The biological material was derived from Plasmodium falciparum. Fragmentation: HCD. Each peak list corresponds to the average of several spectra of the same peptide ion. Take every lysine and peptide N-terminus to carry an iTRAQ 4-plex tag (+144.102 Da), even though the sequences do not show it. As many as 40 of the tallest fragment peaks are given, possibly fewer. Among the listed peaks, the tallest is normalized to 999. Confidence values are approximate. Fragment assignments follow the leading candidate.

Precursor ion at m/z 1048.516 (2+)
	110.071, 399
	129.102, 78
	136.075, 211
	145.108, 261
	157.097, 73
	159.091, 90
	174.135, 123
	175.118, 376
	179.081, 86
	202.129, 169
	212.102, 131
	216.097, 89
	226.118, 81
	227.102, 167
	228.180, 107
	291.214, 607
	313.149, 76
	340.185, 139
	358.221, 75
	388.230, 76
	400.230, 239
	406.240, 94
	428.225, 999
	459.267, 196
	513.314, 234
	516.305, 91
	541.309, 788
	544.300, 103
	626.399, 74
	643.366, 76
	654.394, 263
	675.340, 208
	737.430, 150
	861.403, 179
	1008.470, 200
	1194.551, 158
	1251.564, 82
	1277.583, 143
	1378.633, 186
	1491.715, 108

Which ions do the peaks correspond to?
175.12,y(1)+
388.23,y(3)+
459.27,y(4)+
675.34,y(6)+
861.40,y(8)+
1008.47,y(9)+
1194.55,y(10)+
202.13,b(1)+
428.23,b(3)+
541.31,b(4)+
654.39,b(5)+
1277.58,y(11)-CH4SO+
1378.63,y(12)-CH4SO+
1491.72,y(13)-CH4SO+
737.43,b(6)-H2O+
174.14,a(1)+
400.23,a(3)+
513.31,a(4)+
626.40,a(5)+
227.10,int. PE
340.19,int. PEL
159.09,imm(W)
145.11,whole tag

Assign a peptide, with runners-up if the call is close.
GPELLTM(ox)WFGESEANVR
Est. probability: 98%
Not ruled out: none